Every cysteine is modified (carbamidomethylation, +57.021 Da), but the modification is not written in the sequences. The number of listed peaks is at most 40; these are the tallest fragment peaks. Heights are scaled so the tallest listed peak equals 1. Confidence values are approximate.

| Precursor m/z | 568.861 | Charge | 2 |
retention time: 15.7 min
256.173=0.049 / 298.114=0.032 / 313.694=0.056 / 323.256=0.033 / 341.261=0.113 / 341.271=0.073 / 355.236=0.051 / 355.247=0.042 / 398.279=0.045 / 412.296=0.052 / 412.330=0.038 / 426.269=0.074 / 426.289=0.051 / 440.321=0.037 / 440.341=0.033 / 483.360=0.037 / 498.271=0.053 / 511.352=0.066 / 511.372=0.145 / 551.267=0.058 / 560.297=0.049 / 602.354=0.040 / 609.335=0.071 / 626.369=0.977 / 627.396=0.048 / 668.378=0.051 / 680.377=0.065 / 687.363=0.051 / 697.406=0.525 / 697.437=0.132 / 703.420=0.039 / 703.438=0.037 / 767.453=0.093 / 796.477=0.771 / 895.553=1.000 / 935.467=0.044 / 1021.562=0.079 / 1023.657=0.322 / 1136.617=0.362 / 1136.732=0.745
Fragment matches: {"y5": 626.369, "y5++": 313.694, "y6 +A": 697.406, "y7 +V": 796.477, "y8 +V": 895.553, "y9 +K": 1023.657, "b3 +IKV": 341.261, "b4 +V": 440.321, "b5 +A": 511.352, "y5-NH3": 609.335, "y6-NH3": 680.377, "a4": 412.330, "precursor": 1136.732, "KVVA internal": 398.279}
Possible sequences:
* IKVVAPPERK, probability 0.90
Mods: none
Monoisotopic mass: 1135.7077 Da
Intensity explained: 73%
Bond coverage: 5 of 9
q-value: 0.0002
Observed mass: 1135.707 Da

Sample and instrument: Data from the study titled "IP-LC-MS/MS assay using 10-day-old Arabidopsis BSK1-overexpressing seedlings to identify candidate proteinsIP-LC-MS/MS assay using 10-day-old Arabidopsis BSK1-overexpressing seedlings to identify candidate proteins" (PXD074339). The sample comes from Arabidopsis thaliana. Recorded for this sample: material: seedlings; time: 10 days; extract: anti-GFP immunoprecipitation. The proteins were cleaved with trypsin. Spectra were acquired by CID fragmentation; the instrument was timsTOF Pro.